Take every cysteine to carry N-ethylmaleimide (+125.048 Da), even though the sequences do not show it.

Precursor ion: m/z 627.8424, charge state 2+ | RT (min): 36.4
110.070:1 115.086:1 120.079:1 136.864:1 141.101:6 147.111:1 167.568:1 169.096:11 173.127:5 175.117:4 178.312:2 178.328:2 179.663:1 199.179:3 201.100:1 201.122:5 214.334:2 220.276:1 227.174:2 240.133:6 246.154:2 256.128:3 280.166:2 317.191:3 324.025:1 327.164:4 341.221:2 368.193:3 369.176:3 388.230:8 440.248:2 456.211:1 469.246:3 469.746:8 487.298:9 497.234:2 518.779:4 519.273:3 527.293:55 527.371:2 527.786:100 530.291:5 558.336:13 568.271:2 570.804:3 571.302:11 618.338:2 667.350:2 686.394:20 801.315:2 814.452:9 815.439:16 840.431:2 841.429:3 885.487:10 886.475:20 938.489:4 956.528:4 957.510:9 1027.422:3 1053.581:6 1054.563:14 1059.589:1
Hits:
* ISPAAQ(deam)QAVAAAR	99%
Precursor mass error: -2.0 ppm
Intensity explained: 65%
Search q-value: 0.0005
Explained peaks: int. PA-CO = 141.10; int. PA = 169.10; a_2 = 173.13; y_1 = 175.12; b_2 = 201.12; int. PAA = 240.13; y_2 = 246.15; int. SPA = 256.13; b_3-H2O = 280.17; y_3 = 317.19; int. SPAA = 327.16; int. PAAQ(deam) = 369.18; y_4 = 388.23; b_5 = 440.25; y_5 = 487.30; int. PAAQ(deam)Q = 497.23; y_11-NH3++ = 519.27; y_11++ = 527.79; y_6 = 558.34; int. PAAQ(deam)QA = 568.27; y_12++ = 571.30; y_7 = 686.39; y_8 = 815.44; y_9 = 886.48; b_10 = 938.49; y_10 = 957.51; y_11 = 1054.56

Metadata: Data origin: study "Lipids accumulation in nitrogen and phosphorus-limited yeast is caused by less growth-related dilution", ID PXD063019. Organisms in this study: Yarrowia lipolytica and Rhodotorula toruloides. The sample: strain: IFO0880; material: cells; method: label-free data-dependent acquisition, Orbitrap Fusion Lumos. Proteolytic enzyme: trypsin. The experiment used HCD for fragmentation.